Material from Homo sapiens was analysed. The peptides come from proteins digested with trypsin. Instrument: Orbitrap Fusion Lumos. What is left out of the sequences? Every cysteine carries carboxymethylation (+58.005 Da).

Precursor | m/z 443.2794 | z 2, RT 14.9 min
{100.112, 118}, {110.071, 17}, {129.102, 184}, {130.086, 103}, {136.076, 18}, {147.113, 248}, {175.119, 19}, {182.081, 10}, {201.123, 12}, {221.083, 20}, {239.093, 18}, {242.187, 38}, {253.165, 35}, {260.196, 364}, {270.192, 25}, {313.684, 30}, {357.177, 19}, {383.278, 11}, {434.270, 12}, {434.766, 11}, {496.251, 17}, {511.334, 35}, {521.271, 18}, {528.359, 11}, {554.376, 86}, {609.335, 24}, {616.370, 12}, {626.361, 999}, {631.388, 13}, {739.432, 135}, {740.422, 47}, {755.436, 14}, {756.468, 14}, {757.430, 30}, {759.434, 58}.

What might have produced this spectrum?
IRLQDIK
Est. probability: 95%

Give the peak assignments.
b5 = 626.361; y2 = 260.196; y1 = 147.113; y1-18 = 129.102; y1-17 = 130.086; y2-18 = 242.187; b4 = 511.334; b2-17 = 253.165; b5^2 = 313.684; b2 = 270.192; b5-17 = 609.335; int. LQD = 357.177; y6-17 = 755.436; y5 = 616.370; prec-18^2 = 434.270; b3 = 383.278; prec-17^2 = 434.766

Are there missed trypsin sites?
Total missed: 1 (after R2).

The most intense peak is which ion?
The signal at m/z 626.361 is annotated b5: the first 5 residues (IRLQD), charge 1+.